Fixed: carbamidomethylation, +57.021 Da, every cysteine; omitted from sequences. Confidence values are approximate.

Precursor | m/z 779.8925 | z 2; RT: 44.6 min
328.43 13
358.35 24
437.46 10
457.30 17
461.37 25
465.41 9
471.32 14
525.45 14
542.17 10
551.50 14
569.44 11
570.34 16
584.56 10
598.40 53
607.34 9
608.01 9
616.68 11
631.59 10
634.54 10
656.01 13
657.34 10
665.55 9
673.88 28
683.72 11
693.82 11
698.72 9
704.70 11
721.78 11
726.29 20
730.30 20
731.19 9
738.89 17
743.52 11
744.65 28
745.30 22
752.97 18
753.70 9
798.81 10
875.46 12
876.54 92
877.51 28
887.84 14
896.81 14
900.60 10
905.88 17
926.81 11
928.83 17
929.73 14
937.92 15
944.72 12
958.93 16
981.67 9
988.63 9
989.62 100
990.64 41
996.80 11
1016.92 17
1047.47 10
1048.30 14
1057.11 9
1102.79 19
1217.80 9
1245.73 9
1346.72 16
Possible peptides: {"VLDELLDYHFER[Label:13C(6)15N(4)]": 0.99}
PTMs: a heavy SILAC label on R12
Chemical formula: C65[13C]6H105N13[15N]4O22
Precursor mass error: +0.1 ppm
Explained intensity: 41%
Fragment ions: y(3)+ = 461.37, y(4)+ = 598.40, y(6)+ = 876.54, y(7)+ = 989.62, y(8)+ = 1102.79, y(10)+ = 1346.72, y(10)++ = 673.88, b(3)+ = 328.43, b(4)+ = 457.30, b(5)+ = 570.34, b(10)+ = 1245.73, y(6)+ M+1 = 877.51, y(7)+ M+1 = 990.64

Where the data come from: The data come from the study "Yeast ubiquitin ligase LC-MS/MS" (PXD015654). The sample under study is from Saccharomyces cerevisiae. The proteins were cleaved with trypsin. How were the spectra acquired? On LTQ Orbitrap Velos, using CID. Fragments were measured at unit resolution, so match them within 0.5 m/z.